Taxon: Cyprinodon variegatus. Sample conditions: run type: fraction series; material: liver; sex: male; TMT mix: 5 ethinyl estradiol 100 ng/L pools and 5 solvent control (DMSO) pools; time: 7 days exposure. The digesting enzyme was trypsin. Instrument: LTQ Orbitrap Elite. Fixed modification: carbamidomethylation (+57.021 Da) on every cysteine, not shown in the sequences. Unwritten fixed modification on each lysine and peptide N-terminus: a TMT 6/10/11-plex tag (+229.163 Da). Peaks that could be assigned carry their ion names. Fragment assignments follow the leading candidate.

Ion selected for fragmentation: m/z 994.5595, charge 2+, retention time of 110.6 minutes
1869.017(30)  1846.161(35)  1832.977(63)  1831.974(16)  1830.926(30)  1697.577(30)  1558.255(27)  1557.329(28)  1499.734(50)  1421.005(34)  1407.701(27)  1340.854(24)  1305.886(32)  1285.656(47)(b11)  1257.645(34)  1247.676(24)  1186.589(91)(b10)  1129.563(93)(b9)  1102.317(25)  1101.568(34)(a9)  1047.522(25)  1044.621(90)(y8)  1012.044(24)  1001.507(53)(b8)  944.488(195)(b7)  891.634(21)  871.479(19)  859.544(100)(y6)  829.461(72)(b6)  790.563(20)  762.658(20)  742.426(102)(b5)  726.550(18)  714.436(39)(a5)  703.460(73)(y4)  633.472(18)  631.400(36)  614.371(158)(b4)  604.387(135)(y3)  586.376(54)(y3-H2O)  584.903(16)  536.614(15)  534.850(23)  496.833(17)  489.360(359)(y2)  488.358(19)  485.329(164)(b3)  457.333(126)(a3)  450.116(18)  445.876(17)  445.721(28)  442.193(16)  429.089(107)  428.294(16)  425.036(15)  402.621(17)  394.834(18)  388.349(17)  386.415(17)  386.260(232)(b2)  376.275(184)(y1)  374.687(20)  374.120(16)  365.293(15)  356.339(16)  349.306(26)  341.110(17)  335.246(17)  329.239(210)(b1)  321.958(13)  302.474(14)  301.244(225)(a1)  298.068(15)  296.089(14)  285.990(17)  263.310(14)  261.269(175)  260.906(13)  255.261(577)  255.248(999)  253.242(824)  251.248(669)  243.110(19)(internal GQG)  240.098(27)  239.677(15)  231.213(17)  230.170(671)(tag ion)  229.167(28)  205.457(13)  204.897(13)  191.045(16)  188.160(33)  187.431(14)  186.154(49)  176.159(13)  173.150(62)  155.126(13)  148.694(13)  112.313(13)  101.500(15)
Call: VGVEQSDGQGVVDLK - almost certain, 99%
Molecular formula: C80[13C]8H148N20[15N]2O29; Calculated monoisotopic mass: 1987.0992 Da; Protein's organism: Cyprinodon variegatus; Measured neutral mass: 1987.104 Da; Residues the ladder does not order: none